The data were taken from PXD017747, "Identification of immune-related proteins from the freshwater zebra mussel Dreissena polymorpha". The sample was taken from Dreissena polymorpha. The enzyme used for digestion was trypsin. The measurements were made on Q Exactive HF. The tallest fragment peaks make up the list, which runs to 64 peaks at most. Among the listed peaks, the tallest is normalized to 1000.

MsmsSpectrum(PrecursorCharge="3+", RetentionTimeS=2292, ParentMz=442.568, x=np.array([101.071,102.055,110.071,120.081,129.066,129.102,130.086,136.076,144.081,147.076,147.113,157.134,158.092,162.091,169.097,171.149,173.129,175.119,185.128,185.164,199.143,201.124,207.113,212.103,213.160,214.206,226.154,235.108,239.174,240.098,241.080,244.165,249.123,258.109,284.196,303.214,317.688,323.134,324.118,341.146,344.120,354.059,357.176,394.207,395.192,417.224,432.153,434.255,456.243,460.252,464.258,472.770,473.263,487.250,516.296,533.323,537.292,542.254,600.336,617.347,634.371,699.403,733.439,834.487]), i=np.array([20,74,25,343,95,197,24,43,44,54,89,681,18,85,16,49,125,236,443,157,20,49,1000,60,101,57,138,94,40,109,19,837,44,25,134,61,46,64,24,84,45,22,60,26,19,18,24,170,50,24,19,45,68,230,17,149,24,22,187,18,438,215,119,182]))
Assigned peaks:
175.119 y1 +R
303.214 y2 +K
434.255 y3 +M
533.323 y4 +V
634.371 y5 +T
317.688 y5^2
733.439 y6 +V
834.487 y7 +T
235.108 b2 +SF
158.092 y1-NH3
417.224 y3-NH3
516.296 y4-NH3
617.347 y5-NH3
472.770 y8-H2O^2
473.263 y8-NH3^2
537.292 y9-H2O^2
207.113 a2
101.071 Q immonium
102.055 E immonium
120.081 F immonium
Top candidate: SFEQTVTVMKR - confident
Monoisotopic mass: 1324.6809 Da
Explained intensity: 39%
From protein: SUEL-type lectin domain-containing protein (DPMN_096339, A0A9D4L9P8)
Position in protein: 176-186
Taxon: Dreissena polymorpha
Observed mass: 1324.682 Da
Order not fixed by the main ion series: S1-F2, E3-Q4